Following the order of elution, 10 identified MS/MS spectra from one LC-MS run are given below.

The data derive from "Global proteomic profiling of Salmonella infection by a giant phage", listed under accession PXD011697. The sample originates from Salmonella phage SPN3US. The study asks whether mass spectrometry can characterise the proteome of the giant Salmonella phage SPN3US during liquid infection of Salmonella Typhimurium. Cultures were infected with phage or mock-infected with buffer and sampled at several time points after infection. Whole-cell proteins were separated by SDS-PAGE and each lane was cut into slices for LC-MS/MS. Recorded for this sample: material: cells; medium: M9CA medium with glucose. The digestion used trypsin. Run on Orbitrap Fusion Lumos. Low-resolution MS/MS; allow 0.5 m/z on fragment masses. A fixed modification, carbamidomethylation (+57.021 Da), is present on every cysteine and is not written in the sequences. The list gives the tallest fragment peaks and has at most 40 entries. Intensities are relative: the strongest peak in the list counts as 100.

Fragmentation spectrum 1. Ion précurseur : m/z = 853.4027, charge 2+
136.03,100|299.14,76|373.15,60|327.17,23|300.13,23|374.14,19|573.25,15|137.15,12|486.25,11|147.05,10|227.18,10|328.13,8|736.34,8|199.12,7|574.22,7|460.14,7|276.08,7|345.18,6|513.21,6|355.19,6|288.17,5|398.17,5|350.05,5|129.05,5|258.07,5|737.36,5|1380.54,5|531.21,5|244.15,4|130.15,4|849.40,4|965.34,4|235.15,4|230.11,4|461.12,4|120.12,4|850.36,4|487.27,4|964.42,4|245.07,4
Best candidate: YYADTQDLYSLPEK
Reliability: 99%
Molecular formula: C78H112N16O27
Calculated monoisotopic mass: 1704.7883 Da
Precursor error: +1.5 ppm
Fragment annotation:
129.05 → y1-H2O
147.05 → y1
258.07 → y2-H2O
276.08 → y2
299.14 → a2
327.17 → b2
355.19 → y3-H2O
373.15 → y3
374.14 → y3 13C
398.17 → b3
486.25 → y4
487.27 → y4 13C
513.21 → b4
573.25 → y5
574.22 → y5 13C
736.34 → y6
737.36 → y6 13C
849.40 → y7
964.42 → y8

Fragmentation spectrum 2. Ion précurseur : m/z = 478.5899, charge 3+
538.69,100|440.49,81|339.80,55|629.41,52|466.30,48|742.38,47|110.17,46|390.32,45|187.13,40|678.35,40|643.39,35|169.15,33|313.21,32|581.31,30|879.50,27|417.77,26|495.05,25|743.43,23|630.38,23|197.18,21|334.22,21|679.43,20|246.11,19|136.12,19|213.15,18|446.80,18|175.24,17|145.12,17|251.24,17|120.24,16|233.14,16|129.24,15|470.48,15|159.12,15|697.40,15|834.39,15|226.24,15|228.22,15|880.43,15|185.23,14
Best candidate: SGTIPVHLYYQR
Reliability: 99%
Molecular formula: C66H100N18O18
Calculated monoisotopic mass: 1432.7463 Da
Precursor error: +1.1 ppm
Fragment annotation:
110.17 → imm. H
136.12 → imm. Y
145.12 → b2
175.24 → y1
228.22 → b3-H2O
246.11 → b3
440.49 → y6++
466.30 → y3
538.69 → y8++
629.41 → y4
742.38 → y5
743.43 → y5 13C
879.50 → y6
880.43 → y6 13C

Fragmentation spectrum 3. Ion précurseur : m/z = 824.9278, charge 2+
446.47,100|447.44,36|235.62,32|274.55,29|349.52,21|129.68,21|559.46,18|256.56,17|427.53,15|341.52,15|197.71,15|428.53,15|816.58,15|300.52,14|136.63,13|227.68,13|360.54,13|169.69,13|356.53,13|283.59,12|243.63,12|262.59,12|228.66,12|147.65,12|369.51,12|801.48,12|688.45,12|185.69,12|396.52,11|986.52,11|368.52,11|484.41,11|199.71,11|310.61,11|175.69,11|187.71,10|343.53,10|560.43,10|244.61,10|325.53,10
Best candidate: GDTINYALLEIPSDK
Reliability: 99%
Molecular formula: C73H117N17O26
Calculated monoisotopic mass: 1647.8356 Da
Precursor error: +3.3 ppm
Fragment annotation:
256.56 → b3-H2O
262.59 → y2
274.55 → b3
349.52 → y3
369.51 → b4-H2O
446.47 → y4
447.44 → y4 13C
484.41 → b5-NH3
559.46 → y5
688.45 → y6
801.48 → y7

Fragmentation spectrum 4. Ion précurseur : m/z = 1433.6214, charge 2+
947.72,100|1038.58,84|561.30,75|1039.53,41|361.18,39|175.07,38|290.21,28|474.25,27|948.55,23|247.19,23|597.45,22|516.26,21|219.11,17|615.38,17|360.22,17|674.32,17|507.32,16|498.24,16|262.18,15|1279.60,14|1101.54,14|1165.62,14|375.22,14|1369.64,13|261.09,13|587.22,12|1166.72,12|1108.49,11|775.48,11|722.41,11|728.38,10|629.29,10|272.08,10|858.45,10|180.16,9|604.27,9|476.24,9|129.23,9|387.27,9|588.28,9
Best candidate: FVLM[Oxidation]NTEEQDCGFNGGEM[Oxidation]TLSLADR
Reliability: 99%
Molecular formula: C118H184N32O45S3
Calculated monoisotopic mass: 2865.2255 Da
Precursor error: +0.9 ppm
Fragment annotation:
175.07 → y1
219.11 → a2
247.19 → b2
272.08 → y2-H2O
290.21 → y2
360.22 → b3
361.18 → y3
474.25 → y4
507.32 → b4
561.30 → y5
604.27 → b5-NH3
674.32 → y6
722.41 → b6
775.48 → y7
1108.49 → y10 or b9
1165.62 → y11
1166.72 → y11 13C
1279.60 → y12

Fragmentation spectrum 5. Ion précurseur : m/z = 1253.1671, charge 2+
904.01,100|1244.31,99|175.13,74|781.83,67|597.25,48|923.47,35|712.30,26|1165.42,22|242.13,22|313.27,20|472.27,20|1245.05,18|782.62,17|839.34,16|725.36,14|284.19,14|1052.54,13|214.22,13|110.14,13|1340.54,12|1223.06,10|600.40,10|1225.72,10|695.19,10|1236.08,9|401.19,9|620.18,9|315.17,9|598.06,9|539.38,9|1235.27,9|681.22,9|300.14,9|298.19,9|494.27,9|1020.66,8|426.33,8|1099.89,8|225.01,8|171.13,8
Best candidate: QLALTGDEDRLQLEWHQALLR
Reliability: 99%
Molecular formula: C110H177N33O34
Calculated monoisotopic mass: 2504.3136 Da
Precursor error: +2.4 ppm
Fragment annotation:
110.14 → imm. H
175.13 → y1
214.22 → a2
225.01 → b2-NH3
242.13 → b2
313.27 → b3
401.19 → y3
426.33 → b4
472.27 → y4
600.40 → y5
681.22 → b7-H2O
781.83 → y12++
904.01 → y14++
923.47 → y7
1052.54 → y8
1244.31 → parent-H2O++
1340.54 → b12

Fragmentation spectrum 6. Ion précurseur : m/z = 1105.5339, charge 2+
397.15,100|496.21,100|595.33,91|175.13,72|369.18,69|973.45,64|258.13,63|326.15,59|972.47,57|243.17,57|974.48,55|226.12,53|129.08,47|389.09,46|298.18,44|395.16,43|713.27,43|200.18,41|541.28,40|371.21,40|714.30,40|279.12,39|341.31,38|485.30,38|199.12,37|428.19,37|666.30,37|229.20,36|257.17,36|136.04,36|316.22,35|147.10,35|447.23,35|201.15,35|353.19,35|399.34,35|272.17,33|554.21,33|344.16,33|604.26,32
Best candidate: [Gln->pyro-Glu]-QADVVVAVVGESQGMAHEASSR
Reliability: 90%
Molecular formula: C91H148N28O34S
Calculated monoisotopic mass: 2209.0433 Da
Precursor error: +4.5 ppm
Fragment annotation:
175.13 → y1
298.18 → b3
397.15 → b4
496.21 → b5
595.33 → b6
666.30 → b7

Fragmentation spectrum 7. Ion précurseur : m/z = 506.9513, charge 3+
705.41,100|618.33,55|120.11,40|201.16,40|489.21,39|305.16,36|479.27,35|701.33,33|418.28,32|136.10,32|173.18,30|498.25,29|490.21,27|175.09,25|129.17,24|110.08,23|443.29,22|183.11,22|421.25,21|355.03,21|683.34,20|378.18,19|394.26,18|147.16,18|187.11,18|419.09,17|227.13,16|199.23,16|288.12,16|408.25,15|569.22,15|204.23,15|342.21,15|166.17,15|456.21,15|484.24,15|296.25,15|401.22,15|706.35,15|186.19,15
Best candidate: LSLSDANISSLLTGK
Reliability: 99%
Molecular formula: C65H115N17O24
Calculated monoisotopic mass: 1517.8301 Da
Precursor error: +1.3 ppm
Fragment annotation:
147.16 → y1
173.18 → a2
183.11 → b2-H2O
187.11 → y2-NH3
201.16 → b2
204.23 → y2
288.12 → y3-NH3
296.25 → b3-H2O
305.16 → y3
342.21 → b7-H2O++
418.28 → y4
498.25 → b5-H2O
618.33 → y6
683.34 → b7-H2O
701.33 → b7
705.41 → y7
706.35 → y7 13C

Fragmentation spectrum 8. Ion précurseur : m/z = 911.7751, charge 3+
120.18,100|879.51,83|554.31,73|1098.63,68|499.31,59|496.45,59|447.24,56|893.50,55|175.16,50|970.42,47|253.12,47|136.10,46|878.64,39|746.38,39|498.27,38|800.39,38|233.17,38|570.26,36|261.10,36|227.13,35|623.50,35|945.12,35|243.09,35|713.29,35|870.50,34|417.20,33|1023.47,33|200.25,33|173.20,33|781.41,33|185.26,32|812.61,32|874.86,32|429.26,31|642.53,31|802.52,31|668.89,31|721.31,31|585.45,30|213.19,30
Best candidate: VM[Oxidation]HDPEPAVFFTTFGASTLDHELR
Reliability: 90%
Molecular formula: C123H181N31O38S
Calculated monoisotopic mass: 2732.2905 Da
Precursor error: +4.8 ppm
Fragment annotation:
120.18 → imm. F
175.16 → y1
417.20 → y3
447.24 → b8++
499.31 → b4
554.31 → y4
893.50 → b8
970.42 → y8
1098.63 → y10

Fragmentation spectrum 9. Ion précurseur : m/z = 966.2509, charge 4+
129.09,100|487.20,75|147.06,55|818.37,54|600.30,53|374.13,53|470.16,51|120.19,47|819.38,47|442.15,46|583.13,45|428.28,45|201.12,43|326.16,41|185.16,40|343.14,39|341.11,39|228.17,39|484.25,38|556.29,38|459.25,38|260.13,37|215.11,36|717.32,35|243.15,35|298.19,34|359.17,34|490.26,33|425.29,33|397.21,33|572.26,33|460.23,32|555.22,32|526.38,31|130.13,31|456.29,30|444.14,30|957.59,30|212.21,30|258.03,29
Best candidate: SGDNIILNMPNNVTFDSSSATLKPAGANTLTGVAMVLK
Reliability: 90%
Molecular formula: C166H277N45O56S2
Calculated monoisotopic mass: 3860.9652 Da
Precursor error: +2.4 ppm
Fragment annotation:
120.19 → imm. F
129.09 → y1-H2O
147.06 → y1
260.13 → y2
359.17 → y3
374.13 → b4
487.20 → b5
490.26 → y4
600.30 → b6
717.32 → y7
818.37 → y8

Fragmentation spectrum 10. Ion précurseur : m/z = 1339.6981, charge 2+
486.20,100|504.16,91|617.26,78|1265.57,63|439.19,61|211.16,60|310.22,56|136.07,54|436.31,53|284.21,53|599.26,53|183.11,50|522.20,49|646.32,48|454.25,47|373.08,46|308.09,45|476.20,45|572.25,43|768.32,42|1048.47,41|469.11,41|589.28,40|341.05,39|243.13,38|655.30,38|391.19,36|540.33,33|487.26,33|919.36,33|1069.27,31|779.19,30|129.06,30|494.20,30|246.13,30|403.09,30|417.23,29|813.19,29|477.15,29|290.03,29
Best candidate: GYSLTIPIVEPDGAPVSTILDETYK
Reliability: 90%
Molecular formula: C122H192N26O41
Calculated monoisotopic mass: 2677.3738 Da
Precursor error: +2.9 ppm
Fragment annotation:
129.06 → y1-H2O
136.07 → imm. Y
290.03 → b3-H2O
308.09 → b3
310.22 → y2
403.09 → b4-H2O
494.20 → a5
504.16 → b5-H2O
522.20 → b5
540.33 → y4
617.26 → b6-H2O
655.30 → y5
768.32 → y6
1265.57 → y11